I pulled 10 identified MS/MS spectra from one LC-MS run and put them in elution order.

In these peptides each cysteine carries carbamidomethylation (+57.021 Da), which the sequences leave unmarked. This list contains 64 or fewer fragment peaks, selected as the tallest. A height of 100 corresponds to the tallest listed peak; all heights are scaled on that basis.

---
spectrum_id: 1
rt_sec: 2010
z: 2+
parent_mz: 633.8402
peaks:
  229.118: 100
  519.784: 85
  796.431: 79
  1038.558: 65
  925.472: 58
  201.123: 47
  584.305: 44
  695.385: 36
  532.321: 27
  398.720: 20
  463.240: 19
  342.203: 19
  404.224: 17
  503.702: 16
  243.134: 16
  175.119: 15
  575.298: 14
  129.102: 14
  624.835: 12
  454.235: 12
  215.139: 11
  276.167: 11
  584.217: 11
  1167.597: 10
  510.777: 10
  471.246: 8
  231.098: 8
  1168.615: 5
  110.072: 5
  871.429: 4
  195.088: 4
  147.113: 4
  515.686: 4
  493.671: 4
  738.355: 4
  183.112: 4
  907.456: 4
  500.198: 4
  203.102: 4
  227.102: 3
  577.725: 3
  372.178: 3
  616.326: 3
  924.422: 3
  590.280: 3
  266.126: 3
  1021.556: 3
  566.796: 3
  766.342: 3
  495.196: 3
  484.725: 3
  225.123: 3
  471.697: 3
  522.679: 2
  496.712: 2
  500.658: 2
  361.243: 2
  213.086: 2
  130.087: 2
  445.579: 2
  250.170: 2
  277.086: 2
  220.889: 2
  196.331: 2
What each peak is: y1 +R (175.119) | y2 +T (276.167) | y3 +Q (404.224) | y4 +K (532.321) | y5 +Y (695.385) | y6 +T (796.431) | y6^2 (398.720) | y7 +E (925.472) | y7^2 (463.240) | y8 +L (1038.558) | y8^2 (519.784) | y9 +E (1167.597) | y9^2 (584.305) | b2 +VE (229.118) | b3 +L (342.203) | b4 +E (471.246) | y7-H2O (907.456) | y7-H2O^2 (454.235) | y8-H2O^2 (510.777) | y9-H2O^2 (575.298) | a2 (201.123) | prec-H2O^2 (624.835) | internal-ET-CO (203.102) | internal-ET-H2O (213.086) | internal-EL-CO (215.139) | internal-EL-H2O (225.123) | internal-ET (231.098) | internal-EL (243.134) | internal-ELE (372.178)
Top hit: VELETYKQTR
Reliability: confident, 99%
Modifications: none
Intensity explained: 85%
Protein match: RUN and FYVE domain-containing protein 1 (RUFY1, Q96T51)
Taxon: Homo sapiens
Residues the ladder does not order: none

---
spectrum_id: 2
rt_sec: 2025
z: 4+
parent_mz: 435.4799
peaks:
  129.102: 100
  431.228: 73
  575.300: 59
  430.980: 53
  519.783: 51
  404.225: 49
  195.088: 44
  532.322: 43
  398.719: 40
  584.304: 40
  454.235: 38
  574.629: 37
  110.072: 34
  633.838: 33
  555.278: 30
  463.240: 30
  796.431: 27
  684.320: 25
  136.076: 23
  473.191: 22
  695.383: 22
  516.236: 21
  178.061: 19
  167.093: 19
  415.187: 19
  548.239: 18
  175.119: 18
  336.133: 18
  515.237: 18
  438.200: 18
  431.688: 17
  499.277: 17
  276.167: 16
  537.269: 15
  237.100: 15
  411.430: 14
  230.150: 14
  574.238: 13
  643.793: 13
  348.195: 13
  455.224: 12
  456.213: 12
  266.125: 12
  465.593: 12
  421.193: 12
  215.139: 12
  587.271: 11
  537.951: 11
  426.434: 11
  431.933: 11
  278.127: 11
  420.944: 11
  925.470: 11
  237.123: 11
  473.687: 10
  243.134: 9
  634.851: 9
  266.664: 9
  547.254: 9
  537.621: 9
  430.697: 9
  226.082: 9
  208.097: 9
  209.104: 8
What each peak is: y1 +R (175.119) | y2 +T (276.167) | y3 +Q (404.225) | y4 +K (532.322) | y4^2 (266.664) | y5 +Y (695.383) | y5^2 (348.195) | y6 +T (796.431) | y6^2 (398.719) | y7 +E (925.470) | y7^2 (463.240) | y8^2 +L (519.783) | y9^2 +E (584.304) | y10^2 +V (633.838) | y11^3 +K (465.593) | y12^3 +T (499.277) | y13^3 +D (537.621) | b4^2 (237.123) | y7-H2O^2 (454.235) | y9-H2O^2 (575.300) | b2-H2O (226.082) | b4-H2O (455.224) | b4-NH3 (456.213) | b5-NH3 (555.278) | b6-NH3 (684.320) | prec-H2O^4 (430.980) | prec-NH3^4 (431.228) | internal-EL-CO (215.139) | internal-TK (230.150) | internal-EL (243.134) | Y immonium (136.076) | y13^3+i (537.951)
Top hit: QDTKVELETYKQTR
Reliability: confident, 99%
Modifications: none
Intensity explained: 58%
Protein match: RUN and FYVE domain-containing protein 1 (RUFY1, Q96T51)
Taxon: Homo sapiens
Residues the ladder does not order: none

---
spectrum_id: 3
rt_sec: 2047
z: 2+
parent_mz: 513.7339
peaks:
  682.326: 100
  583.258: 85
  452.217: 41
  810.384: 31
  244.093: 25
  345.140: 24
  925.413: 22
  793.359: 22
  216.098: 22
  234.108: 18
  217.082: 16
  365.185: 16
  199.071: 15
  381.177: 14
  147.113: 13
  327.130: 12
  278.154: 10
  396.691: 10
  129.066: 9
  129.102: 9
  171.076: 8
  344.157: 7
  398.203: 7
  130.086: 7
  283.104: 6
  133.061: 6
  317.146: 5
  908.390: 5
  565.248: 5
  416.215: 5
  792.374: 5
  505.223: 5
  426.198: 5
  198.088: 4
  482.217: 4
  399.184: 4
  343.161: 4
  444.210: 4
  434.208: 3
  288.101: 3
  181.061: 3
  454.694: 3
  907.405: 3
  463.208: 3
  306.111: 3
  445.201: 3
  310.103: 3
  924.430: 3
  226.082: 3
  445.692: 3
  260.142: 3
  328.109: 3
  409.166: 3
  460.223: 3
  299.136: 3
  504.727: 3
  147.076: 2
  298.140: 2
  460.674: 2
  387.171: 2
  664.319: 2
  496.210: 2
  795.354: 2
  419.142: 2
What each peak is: y1 +K (147.113) | y2 +M (278.154) | y3 +S (365.185) | y4 +S (452.217) | y5 +M (583.258) | y6 +V (682.326) | y7 +Q (810.384) | y8 +N(deam) (925.413) | y8^2 (463.208) | b2 +TN(deam) (217.082) | b3 +Q (345.140) | b4 +V (444.210) | y1-H2O (129.102) | y1-NH3 (130.086) | y2-H2O (260.142) | y4-H2O (434.208) | y5-H2O (565.248) | y6-H2O (664.319) | y7-H2O (792.374) | y7-NH3 (793.359) | y7-H2O^2 (396.691) | y8-H2O (907.405) | y8-NH3 (908.390) | y8-NH3^2 (454.694) | b2-H2O (199.071) | b3-H2O (327.130) | b4-H2O (426.198) | a3 (317.146) | a4 (416.215) | prec-H2O^2 (504.727) | prec-NH3^2 (505.223) | internal-N(deam)Q-CO (216.098) | internal-N(deam)Q (244.093) | internal-MSS-H2O (288.101) | internal-MSS (306.111) | internal-N(deam)QV (343.161)
Top hit: TN(deam)QVMSSMK
Reliability: confident, 98%
Modifications: deamidation on N2
Intensity explained: 81%
Protein match: RUN and FYVE domain-containing protein 1 (RUFY1, Q96T51)
Taxon: Homo sapiens
Residues the ladder does not order: none

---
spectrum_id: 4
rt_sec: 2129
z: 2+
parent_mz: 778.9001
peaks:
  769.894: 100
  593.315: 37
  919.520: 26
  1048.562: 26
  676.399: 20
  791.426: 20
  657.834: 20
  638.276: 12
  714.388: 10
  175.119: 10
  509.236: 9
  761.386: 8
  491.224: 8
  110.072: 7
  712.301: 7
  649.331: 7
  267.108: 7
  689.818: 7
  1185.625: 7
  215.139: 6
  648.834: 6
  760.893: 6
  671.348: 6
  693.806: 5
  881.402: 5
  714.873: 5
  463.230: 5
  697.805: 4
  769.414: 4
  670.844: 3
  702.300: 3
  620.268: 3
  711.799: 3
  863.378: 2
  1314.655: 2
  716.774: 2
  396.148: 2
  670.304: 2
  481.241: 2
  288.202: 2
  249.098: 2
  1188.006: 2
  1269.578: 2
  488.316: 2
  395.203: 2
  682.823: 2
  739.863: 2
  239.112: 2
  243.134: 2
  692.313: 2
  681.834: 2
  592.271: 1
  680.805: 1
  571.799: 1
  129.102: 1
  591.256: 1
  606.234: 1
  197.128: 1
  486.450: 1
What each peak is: y1 +R (175.119) | y2 +L (288.202) | y4 +SL (488.316) | y6 +TS (676.399) | y7 +D (791.426) | y8 +K (919.520) | y9 +E (1048.562) | y10 +H (1185.625) | y10^2 (593.315) | y11 +Q(deam) (1314.655) | y11^2 (657.834) | b2 +EL (243.134) | b4 +Q(deam)H (509.236) | b5 +E (638.276) | b7 +KD (881.402) | y11-H2O^2 (648.834) | y11-NH3^2 (649.331) | b4-H2O (491.224) | b5-H2O (620.268) | b7-H2O (863.378) | a2 (215.139) | a4 (481.241) | prec-H2O^2 (769.894) | internal-Q(deam)H-CO (239.112) | internal-Q(deam)H (267.108) | internal-HEK (395.203) | internal-Q(deam)HE (396.148) | H immonium (110.072)
Top hit: ELQ(deam)HEKDTSSLLR
Reliability: confident, 99%
Modifications: deamidation on Q3
Intensity explained: 78%
Protein match: RUN and FYVE domain-containing protein 1 (RUFY1, Q96T51)
Taxon: Homo sapiens
Residues the ladder does not order: E1-L2, T8-S9, S10-L11

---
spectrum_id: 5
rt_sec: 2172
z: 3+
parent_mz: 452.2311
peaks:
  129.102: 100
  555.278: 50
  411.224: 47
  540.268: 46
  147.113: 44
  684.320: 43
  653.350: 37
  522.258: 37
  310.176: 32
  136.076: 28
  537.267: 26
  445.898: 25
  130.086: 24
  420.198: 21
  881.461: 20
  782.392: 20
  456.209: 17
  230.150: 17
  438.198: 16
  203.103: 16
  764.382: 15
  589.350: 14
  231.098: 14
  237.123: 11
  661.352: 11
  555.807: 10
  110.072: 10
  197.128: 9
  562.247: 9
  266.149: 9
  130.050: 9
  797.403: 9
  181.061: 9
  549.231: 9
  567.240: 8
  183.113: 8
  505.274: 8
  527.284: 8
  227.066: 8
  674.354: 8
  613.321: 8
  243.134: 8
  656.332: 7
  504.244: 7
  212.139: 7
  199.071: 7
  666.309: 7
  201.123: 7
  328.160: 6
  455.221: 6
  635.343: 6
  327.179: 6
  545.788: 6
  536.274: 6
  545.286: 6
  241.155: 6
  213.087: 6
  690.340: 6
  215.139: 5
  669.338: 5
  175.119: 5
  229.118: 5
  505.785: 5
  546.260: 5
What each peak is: y1 +K (147.113) | y2 +Y (310.176) | y3 +T (411.224) | y4 +E (540.268) | y5 +L (653.350) | y5^2 (327.179) | y6 +E (782.392) | y7 +V (881.461) | y9^2 +TK (555.807) | y10^2 +D (613.321) | y1-H2O (129.102) | y1-NH3 (130.086) | y4-H2O (522.258) | y5-H2O (635.343) | y6-H2O (764.382) | b2-H2O (227.066) | b4-H2O (456.209) | b5-H2O (555.278) | b6-H2O (684.320) | b7-H2O (797.403) | internal-VE-CO (201.123) | internal-ET-CO (203.103) | internal-TK-H2O (212.139) | internal-ET-H2O (213.087) | internal-EL-CO (215.139) | internal-VE (229.118) | internal-TK (230.150) | internal-ET (231.098) | internal-EL (243.134) | Y immonium (136.076)
Top hit: Q(deam)DTKVELETYK
Reliability: confident, 99%
Modifications: deamidation on Q1
Intensity explained: 68%
Protein match: RUN and FYVE domain-containing protein 1 (RUFY1, Q96T51)
Taxon: Homo sapiens
Residues the ladder does not order: T3-K4

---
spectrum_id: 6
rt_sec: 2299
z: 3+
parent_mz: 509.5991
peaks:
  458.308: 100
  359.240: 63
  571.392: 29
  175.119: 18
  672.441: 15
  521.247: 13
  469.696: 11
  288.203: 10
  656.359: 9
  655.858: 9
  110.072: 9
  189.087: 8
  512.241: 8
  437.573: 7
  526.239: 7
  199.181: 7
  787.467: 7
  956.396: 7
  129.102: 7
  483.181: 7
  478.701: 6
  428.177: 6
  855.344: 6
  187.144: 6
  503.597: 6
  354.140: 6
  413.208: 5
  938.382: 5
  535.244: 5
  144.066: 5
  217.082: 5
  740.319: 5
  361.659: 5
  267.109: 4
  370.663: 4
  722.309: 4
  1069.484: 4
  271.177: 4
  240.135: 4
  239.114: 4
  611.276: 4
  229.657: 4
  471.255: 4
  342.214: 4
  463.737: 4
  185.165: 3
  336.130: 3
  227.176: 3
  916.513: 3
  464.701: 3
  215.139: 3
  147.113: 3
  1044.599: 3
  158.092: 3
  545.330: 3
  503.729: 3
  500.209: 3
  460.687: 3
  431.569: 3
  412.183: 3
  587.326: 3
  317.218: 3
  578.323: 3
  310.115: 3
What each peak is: y1 +R (175.119) | y2 +L (288.203) | y3 +A (359.240) | y4 +V (458.308) | y4^2 (229.657) | y5 +L (571.392) | y6 +T (672.441) | y7 +D (787.467) | y8 +Q(deam) (916.513) | y9 +K (1044.599) | y10^2 +E (587.326) | y11^2 +H (655.858) | y11^3 (437.573) | y12^3 +T (471.255) | b2 +DT (217.082) | b3 +H (354.140) | b4 +E (483.181) | b5 +K (611.276) | b6 +Q(deam) (740.319) | b6^2 (370.663) | b7 +D (855.344) | b7^2 (428.177) | b8 +T (956.396) | b8^2 (478.701) | b9 +L (1069.484) | b9^2 (535.244) | y1-NH3 (158.092) | y2-NH3 (271.177) | y3-NH3 (342.214) | y10-H2O^2 (578.323) | b3-H2O (336.130) | b6-H2O (722.309) | b6-H2O^2 (361.659) | b8-H2O (938.382) | b8-H2O^2 (469.696) | b9-H2O^2 (526.239) | a2 (189.087) | prec-H2O^3 (503.597) | internal-TL-CO (187.144) | internal-TL (215.139) | internal-TH (239.114) | internal-HE (267.109) | H immonium (110.072) | y11^2+i (656.359)
Top hit: DTHEKQ(deam)DTLVALR
Reliability: confident, 99%
Modifications: deamidation on Q6
Intensity explained: 84%
Protein match: RUN and FYVE domain-containing protein 1 (RUFY1, Q96T51)
Taxon: Homo sapiens
Residues the ladder does not order: none

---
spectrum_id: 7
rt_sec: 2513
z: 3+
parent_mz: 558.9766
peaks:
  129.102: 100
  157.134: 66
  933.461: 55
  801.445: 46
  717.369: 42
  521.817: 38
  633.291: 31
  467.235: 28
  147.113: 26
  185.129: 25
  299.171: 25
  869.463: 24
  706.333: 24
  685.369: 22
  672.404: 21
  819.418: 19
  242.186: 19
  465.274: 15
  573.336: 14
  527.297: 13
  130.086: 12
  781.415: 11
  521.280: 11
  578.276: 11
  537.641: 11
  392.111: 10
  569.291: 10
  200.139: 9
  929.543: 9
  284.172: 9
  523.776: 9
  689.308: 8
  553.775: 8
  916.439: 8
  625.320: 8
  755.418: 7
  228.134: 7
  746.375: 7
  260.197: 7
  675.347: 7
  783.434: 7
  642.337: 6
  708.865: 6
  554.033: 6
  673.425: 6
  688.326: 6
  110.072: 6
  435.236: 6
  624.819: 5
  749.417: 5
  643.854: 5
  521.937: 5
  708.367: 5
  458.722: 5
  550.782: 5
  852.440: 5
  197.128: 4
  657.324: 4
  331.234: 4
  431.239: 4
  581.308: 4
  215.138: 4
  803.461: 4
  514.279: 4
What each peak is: y1 +K (147.113) | y2 +L (260.197) | y3 +A (331.234) | y5 +NQ (573.336) | y6 +V (672.404) | y7 +E (801.445) | y8 +K (929.543) | y8^2 (465.274) | y9^2 +I (521.817) | y11^2 +ED (643.854) | y12^2 +M(ox) (717.369) | y13^2 +K (781.415) | y13^3 (521.280) | b2 +LK (242.186) | b5 +M(ox)ED (633.291) | b6 +I (746.375) | b12^2 (708.367) | y1-H2O (129.102) | y1-NH3 (130.086) | y7-H2O (783.434) | y12-CH4SO^2 (685.369) | y13-CH4SO^2 (749.417) | b5-CH4SO (569.291) | prec-CH4SO^3 (537.641) | internal-M(ox)ED (392.111) | b12^2+i (708.865)
Top hit: LKM(ox)EDIKEVNQALK
Reliability: confident, 99%
Modifications: oxidation on M3
Intensity explained: 52%
Protein match: RUN and FYVE domain-containing protein 1 (RUFY1, Q96T51)
Taxon: Homo sapiens
Residues the ladder does not order: E4-D5, N10-Q11
Probably mixed in: AINLQM(ox)FHK, charge 2, m/z 559.30; its peaks: b2 (185.129) | y2 (284.172) | b3 (299.171) | y3 (431.239) | y4 (578.276) | y5 (706.333) | y6 (819.418) | y7 (933.461)

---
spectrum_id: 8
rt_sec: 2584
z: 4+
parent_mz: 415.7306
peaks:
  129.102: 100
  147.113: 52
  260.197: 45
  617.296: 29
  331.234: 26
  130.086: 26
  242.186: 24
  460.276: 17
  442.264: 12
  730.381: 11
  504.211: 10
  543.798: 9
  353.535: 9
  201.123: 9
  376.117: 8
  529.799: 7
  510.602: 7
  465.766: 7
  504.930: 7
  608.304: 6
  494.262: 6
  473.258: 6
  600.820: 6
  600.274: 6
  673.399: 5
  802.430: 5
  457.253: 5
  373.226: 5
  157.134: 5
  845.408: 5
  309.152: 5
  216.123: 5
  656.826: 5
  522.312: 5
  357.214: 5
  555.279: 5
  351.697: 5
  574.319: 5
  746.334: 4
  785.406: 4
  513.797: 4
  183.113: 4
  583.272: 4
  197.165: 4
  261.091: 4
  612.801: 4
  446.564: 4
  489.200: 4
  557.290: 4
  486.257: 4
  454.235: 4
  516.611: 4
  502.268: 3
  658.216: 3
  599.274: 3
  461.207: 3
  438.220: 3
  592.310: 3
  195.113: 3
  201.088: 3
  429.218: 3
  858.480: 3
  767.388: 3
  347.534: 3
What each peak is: y1 +K (147.113) | y2 +L (260.197) | y3 +A (331.234) | y4 +Q(deam) (460.276) | y5 +N (574.319) | y7 +EV (802.430) | y8^2 +K (465.766) | y9^2 +I (522.312) | b2 +LK (242.186) | b3 +M (373.226) | b4 +E (502.268) | b5 +D (617.296) | b5^2 (309.152) | b6 +I (730.381) | b7 +K (858.480) | b8^2 +E (494.262) | b9^2 +V (543.798) | b10^2 +N (600.820) | y1-H2O (129.102) | y1-NH3 (130.086) | y4-H2O (442.264) | y5-NH3 (557.290) | y7-NH3 (785.406) | y8-NH3^2 (457.253) | y9-NH3^2 (513.797) | b5-NH3 (600.274) | b10-NH3^2 (592.310) | b11-NH3^2 (656.826) | internal-Q(deam)A (201.088) | internal-ME (261.091) | internal-DIK (357.214) | internal-MED (376.117) | internal-EDIK (486.257) | internal-MEDI (489.200) | internal-KMED (504.211)
Top hit: LKMEDIKEVNQ(deam)ALK
Reliability: confident, 98%
Modifications: deamidation on Q11
Intensity explained: 77%
Protein match: RUN and FYVE domain-containing protein 1 (RUFY1, Q96T51)
Taxon: Homo sapiens
Residues the ladder does not order: L1-K2

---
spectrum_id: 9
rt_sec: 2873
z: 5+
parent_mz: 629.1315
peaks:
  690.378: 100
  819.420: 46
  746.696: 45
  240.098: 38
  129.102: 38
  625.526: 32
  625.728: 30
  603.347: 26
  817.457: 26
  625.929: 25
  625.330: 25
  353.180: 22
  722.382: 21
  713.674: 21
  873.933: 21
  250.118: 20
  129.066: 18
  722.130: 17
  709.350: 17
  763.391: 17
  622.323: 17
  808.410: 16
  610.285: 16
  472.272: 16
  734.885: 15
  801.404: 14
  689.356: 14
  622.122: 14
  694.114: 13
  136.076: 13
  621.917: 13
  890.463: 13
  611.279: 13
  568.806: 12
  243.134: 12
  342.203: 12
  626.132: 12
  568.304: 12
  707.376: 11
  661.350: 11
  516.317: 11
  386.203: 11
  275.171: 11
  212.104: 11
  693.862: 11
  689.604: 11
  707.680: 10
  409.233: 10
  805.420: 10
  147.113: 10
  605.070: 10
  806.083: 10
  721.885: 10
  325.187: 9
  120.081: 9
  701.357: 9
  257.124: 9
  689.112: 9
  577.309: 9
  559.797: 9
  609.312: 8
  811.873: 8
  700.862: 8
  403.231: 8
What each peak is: y1 +K (147.113) | y2 +Q (275.171) | y3 +Q (403.231) | y4 +L (516.317) | y5 +S (603.347) | y6 +S (690.378) | y7 +E (819.420) | y8 +A (890.463) | y13^2 (734.885) | y14^2 +F (808.410) | y15^2 +M (873.933) | y18^3 +NLQ (701.357) | y21^3 +KAI (805.420) | b2 +QQ (257.124) | b10^2 (577.309) | y1-H2O (129.102) | y3-NH3 (386.203) | y7-H2O (801.404) | b2-NH3 (240.098) | b3-NH3 (353.180) | b5-H2O (610.285) | b6-H2O (709.350) | b10-H2O^2 (568.304) | b10-NH3^2 (568.806) | prec-H2O^5 (625.330) | prec-NH3^5 (625.526) | internal-LE (243.134) | F immonium (120.081) | prec-NH3^5+i (625.728) | prec-NH3^5+2i (625.929) | prec-NH3^5+3i (626.132)
Top hit: QQLEEVKAINLQMFHKAQNAESSLQQK isolated at M+1
Reliability: probable, 90%
Modifications: none
Intensity explained: 58%
Protein match: RUN and FYVE domain-containing protein 1 (RUFY1, Q96T51)
Taxon: Homo sapiens
Residues the ladder does not order: L3-V6, K7-I9, L11-Q12, H15-N19

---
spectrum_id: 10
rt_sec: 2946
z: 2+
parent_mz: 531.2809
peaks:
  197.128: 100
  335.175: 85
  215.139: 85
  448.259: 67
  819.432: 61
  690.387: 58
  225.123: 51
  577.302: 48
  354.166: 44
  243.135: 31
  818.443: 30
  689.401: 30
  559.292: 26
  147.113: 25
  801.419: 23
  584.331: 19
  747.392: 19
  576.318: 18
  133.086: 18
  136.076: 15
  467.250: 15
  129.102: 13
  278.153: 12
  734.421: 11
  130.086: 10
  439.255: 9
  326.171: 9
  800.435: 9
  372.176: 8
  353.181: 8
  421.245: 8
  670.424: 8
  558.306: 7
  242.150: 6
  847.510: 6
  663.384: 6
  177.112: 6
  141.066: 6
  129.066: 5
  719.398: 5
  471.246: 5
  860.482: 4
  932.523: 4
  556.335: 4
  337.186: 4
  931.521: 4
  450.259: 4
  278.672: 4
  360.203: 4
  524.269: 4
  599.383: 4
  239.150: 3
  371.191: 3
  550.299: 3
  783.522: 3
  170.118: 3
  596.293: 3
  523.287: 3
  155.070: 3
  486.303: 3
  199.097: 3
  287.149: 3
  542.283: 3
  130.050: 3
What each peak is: y1 +K (147.113) | y2 +M (278.153) | y3 +G (335.175) | y4 +I (448.259) | y5 +Q(deam) (577.302) | y6 +L (690.387) | y7 +E (819.432) | b2 +EL (243.135) | b3 +E (372.176) | y1-H2O (129.102) | y1-NH3 (130.086) | y6-NH3^2 (337.186) | y7-H2O (801.419) | b2-H2O (225.123) | b3-H2O (354.166) | b4-H2O (467.250) | b5-H2O (596.293) | a2 (215.139)
Top hit: ELELQ(deam)IGMK
Reliability: probable, 95%
Runners-up: ELELQIGMK isolated at M+1 - unlikely, 5%
A deamidated peptide is hard to tell from a heavier isotope of the unmodified one.
Modifications: deamidation on Q5
Intensity explained: 58%
Protein match: RUN and FYVE domain-containing protein 1 (RUFY1, Q96T51)
Taxon: Homo sapiens
Residues the ladder does not order: E1-L2

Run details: Sample: Homo sapiens. Digested with trypsin. The method of fragmentation was HCD.